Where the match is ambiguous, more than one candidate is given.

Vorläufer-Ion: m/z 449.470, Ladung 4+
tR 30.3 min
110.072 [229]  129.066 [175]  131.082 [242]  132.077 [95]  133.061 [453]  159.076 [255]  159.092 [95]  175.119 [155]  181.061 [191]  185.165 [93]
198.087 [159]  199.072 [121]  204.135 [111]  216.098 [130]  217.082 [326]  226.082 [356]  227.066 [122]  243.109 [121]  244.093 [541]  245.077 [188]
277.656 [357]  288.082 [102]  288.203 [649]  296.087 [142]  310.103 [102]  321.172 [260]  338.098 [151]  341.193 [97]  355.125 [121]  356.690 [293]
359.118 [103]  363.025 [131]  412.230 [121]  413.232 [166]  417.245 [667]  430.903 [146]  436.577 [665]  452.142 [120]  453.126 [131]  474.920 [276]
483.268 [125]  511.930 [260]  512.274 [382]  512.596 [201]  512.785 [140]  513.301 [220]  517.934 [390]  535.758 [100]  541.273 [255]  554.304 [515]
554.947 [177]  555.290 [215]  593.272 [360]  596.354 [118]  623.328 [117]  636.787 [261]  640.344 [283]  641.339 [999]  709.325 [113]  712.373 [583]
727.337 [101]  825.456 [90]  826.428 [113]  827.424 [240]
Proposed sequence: N(deam)QEDQRPTIASHELR 60%; else NQEDQ(deam)RPTIASHELR 15%; else NQ(deam)EDQRPTIASHELR 10%
The site of the modification is ambiguous.
Protein match: Regulator of G-protein signaling 20 (RGS20, O76081)
Residues: 225-239
Organism: Homo sapiens
Observed mass: 1793.851 Da
Marked peaks (first sequence): 110.072 imm(H), 131.082 int AS-CO, 159.076 int AS, 175.119 y1, 216.098 a2, 217.082 int ED-CO, 226.082 b2-H2O, 227.066 b2-NH3, 244.093 b2, 245.077 int ED, 277.656 y4 2+, 288.203 y2, 321.172 y5 2+, 355.125 b3-H2O, 356.690 y6 2+, 413.232 y7 2+, 417.245 y3, 436.577 y11 3+, 474.920 y12 3+, 483.268 int QRPT, 517.934 y13 3+, 554.304 y4, 623.328 y5-H2O, 641.339 y5, 712.373 y6, 825.456 y7

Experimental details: The sample was prepared from Homo sapiens. The digestion used trypsin. Frag. method: HCD.